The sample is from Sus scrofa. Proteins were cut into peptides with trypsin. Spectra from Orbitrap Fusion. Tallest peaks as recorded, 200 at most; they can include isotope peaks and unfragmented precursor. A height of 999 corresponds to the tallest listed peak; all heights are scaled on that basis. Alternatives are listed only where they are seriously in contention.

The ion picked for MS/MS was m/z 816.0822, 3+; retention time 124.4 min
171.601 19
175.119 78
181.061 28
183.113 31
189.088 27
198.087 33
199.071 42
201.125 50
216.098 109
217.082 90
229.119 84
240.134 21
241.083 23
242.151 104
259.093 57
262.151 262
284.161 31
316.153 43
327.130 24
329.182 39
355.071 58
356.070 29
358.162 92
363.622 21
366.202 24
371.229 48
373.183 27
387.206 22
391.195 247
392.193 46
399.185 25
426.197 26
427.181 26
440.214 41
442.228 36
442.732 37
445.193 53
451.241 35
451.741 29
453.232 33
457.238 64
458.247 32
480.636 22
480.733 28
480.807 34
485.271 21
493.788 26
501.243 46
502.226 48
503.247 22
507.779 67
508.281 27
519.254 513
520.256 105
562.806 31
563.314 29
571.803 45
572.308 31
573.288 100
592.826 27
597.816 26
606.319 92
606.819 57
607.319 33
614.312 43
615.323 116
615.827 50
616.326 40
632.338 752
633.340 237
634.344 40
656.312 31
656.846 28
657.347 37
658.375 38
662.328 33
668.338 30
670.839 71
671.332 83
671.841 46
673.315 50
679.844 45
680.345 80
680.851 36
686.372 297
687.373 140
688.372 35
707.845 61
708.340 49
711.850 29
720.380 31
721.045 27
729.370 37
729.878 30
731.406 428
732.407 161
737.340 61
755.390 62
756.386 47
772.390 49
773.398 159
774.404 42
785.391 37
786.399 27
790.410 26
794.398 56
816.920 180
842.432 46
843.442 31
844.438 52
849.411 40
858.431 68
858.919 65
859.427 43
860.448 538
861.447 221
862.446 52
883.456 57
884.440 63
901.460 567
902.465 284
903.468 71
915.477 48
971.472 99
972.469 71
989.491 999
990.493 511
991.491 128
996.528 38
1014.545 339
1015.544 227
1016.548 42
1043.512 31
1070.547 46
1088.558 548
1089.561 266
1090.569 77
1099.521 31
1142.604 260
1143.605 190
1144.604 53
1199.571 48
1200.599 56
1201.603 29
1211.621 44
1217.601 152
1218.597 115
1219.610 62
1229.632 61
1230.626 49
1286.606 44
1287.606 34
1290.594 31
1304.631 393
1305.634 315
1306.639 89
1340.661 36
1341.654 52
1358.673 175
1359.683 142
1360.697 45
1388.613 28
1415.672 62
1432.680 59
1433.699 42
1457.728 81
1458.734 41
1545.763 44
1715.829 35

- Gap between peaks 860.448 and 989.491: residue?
  Gap 129.043: glutamate (E), residue mass 129.043.

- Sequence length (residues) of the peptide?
  It contains 21 residues.

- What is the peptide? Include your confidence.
  KLESDISQLQSEVEEVIQESR (prob. 0.99)

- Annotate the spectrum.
  989.491: y8, 632.338: y5, 901.460: b8, 1088.558: y9, 860.448: y7, 519.254: y4, 990.493: y8 13C, 731.406: y6, 1304.631: y11, 1014.545: b9, 1305.634: y11 13C, 686.372: b6, 902.465: b8 13C, 1089.561: y9 13C, 262.151: y2, 1142.604: b10, 391.195: y3, 633.340: y5 13C, 1015.544: b9 13C, 861.447: y7 13C, 1143.605: b10 13C, 1358.673: b12, 732.407: y6 13C, 773.398: b7, 1217.601: y10, 1359.683: b12 13C, 687.373: b6 13C, 991.491: y8 13C2, 615.323: b11²⁺, 1218.597: y10 13C, 216.098: int SQ, 520.256: y4 13C, 242.151: int QL, 573.288: b5, 971.472: y8-H2O, 358.162: int EVE, 606.319: b11-H2O²⁺, 217.082: int ES, 1306.639: y11 13C2, 229.119: int DI, 671.332: b12-NH3²⁺, 1457.728: b13, 175.119: y1, 1090.569: y9 13C2, 972.469: y8-H2O 13C, 903.468: b8 13C2, 670.839: b12-H2O²⁺, 858.431: b15²⁺, 507.779: b9²⁺, 457.238: int SQLQ, 884.440: b8-NH3, 1219.610: y10 13C2, 1415.672: y12-NH3, 755.390: b7-H2O, 707.845: y12-H2O²⁺, 1229.632: b11, 1432.680: y12, 883.456: b8-H2O, 259.093: int EE, 606.819: b11-H2O²⁺ 13C, 445.193: int LESD, 1144.604: b10 13C2, 1341.654: b12-NH3, 862.446: y7 13C2, 615.827: b11²⁺ 13C, 201.125: int IS, 1230.626: b11 13C, 708.340: y12-H2O²⁺ 13C, 502.226: y4-NH3, 371.229: b3, 756.386: b7-H2O 13C, 501.243: y4-H2O, 842.432: y7-H2O, 1070.547: y9-H2O, 571.803: b10²⁺, 1360.697: b12 13C2, 679.844: b12²⁺, 1545.763: y13, 1286.606: y11-H2O, 1211.621: b11-H2O, 316.153: int SDI, 1016.548: b9 13C2, 199.071: int ES-H2O, 774.404: b7 13C, 1458.734: b13 13C, 634.344: y5 13C2, 616.326: b11²⁺ 13C2, 849.411: b15-H2O²⁺, 329.182: int ISQ, 996.528: b9-H2O, 658.375: a6, 785.391: b14-NH3²⁺, 729.370: b13²⁺, 442.732: b8-H2O²⁺ 13C, 1340.661: b12-H2O, 442.228: b8-H2O²⁺, 688.372: b6 13C2, 1715.829: b15, 451.241: b8²⁺, 1287.606: y11-H2O 13C, 198.087: int SQ-H2O, 607.319: b11-H2O²⁺ 13C2, 562.806: b10-H2O²⁺, 183.113: int IS-H2O, 843.442: y7-H2O 13C, 720.380: b13-H2O²⁺, 572.308: b10²⁺ 13C, 729.878: b13²⁺ 13C, 451.741: b8²⁺ 13C, 373.183: y3-H2O, 508.281: b9²⁺ 13C, 189.088: int ES-CO, 366.202: y6²⁺, 241.083: int EE-H2O, 387.206: b7²⁺

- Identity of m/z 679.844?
  m/z 679.844 represents b12²⁺, namely the first 12 residues (KLESDISQLQSE), charge 2+.

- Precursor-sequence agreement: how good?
  Calc. m/z 816.0818, error +0.5 ppm.

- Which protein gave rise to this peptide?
  Myosin heavy chain 8 (MYH8, A0A8W4FM10), residues 1726 to 1746.